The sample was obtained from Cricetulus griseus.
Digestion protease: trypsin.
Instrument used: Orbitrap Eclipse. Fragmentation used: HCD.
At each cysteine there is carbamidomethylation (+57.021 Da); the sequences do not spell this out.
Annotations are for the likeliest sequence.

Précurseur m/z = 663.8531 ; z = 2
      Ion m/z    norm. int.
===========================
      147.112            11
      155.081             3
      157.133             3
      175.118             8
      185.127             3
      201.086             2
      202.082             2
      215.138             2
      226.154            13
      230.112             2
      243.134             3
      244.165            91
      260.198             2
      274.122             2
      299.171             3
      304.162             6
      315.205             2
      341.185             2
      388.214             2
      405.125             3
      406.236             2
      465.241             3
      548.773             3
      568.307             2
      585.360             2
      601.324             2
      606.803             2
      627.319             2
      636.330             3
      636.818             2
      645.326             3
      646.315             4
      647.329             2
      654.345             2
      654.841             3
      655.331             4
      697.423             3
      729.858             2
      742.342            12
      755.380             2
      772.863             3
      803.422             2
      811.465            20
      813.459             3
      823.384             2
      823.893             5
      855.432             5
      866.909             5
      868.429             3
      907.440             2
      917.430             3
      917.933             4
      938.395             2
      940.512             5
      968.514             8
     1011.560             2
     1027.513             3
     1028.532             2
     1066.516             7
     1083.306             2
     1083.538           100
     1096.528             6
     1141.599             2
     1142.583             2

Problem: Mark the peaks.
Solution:
ion	m/z
y_1 +K	147.112
y_2 +P	244.165
y_5 +LLD	585.360
b_5	627.319
b_6 +D	742.342
b_7 +L	855.432
b_8 +L	968.514
b_9 +D	1083.538
y_2-H2O	226.154
y_3-H2O	341.185
b_9-NH3	1066.516
a_8	940.512
precursor-H2O++	654.841
precursor-NH3++	655.331

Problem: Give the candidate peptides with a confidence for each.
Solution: RVQNEDLLDPK, 99%

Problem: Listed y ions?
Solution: y1, y2 and y5.